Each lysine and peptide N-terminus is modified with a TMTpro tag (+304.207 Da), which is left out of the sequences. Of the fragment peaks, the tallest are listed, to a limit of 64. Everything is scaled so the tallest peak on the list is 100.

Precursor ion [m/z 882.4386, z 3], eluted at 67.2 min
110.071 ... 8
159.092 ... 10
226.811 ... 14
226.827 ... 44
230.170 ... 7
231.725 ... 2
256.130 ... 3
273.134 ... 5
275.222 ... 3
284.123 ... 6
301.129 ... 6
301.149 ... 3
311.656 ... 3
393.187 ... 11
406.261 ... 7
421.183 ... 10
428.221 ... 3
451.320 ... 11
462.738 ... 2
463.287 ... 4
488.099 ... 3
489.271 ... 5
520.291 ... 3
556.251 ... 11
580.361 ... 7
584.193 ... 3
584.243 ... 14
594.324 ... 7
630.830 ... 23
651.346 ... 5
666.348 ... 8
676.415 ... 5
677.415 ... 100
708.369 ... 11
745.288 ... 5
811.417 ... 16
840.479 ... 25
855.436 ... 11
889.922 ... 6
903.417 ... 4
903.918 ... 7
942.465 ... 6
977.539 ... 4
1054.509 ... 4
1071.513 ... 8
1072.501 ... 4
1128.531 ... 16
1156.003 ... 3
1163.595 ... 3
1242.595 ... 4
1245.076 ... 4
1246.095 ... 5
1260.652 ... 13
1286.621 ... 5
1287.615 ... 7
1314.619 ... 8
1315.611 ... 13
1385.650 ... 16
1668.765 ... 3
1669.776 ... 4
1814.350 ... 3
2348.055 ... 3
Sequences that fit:
* TGMGGFSEGWAPGEHYPEK, probability 99%
Molecular formula: C107[13C]14H175N25[15N]4O35S; Calculated monoisotopic mass: 2644.2877 Da; Precursor error: +2.4 ppm; Backbone bonds with an ion: 17 of 18; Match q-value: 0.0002; Measured neutral mass: 2644.294 Da; Stretches of unproven order: G13-E14
Assignments:
imm(H): 110.071
imm(W): 159.092
internal-HY-CO: 273.134
internal-PGE: 284.123
internal-HY: 301.129
b1: 406.261
internal-PGEH: 421.183
y1: 451.320
b2: 463.287
y5++: 489.271
y2: 580.361
internal-PGEHY: 584.243
b3: 594.324
y8++: 630.830
b4: 651.346
y9++: 666.348
y3: 677.415
b5: 708.369
y4: 840.479
b6: 855.436
b15++: 903.417
b15++ isotope: 903.918
b7: 942.465
y5: 977.539
b8: 1071.513
b9: 1128.531
y7: 1163.595
y8: 1260.652
a10: 1286.621
a10 isotope: 1287.615
b10: 1314.619
b10 isotope: 1315.611
b11: 1385.650
b14: 1668.765
b14 isotope: 1669.776

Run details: Digest: trypsin. MS used: Orbitrap Fusion Lumos.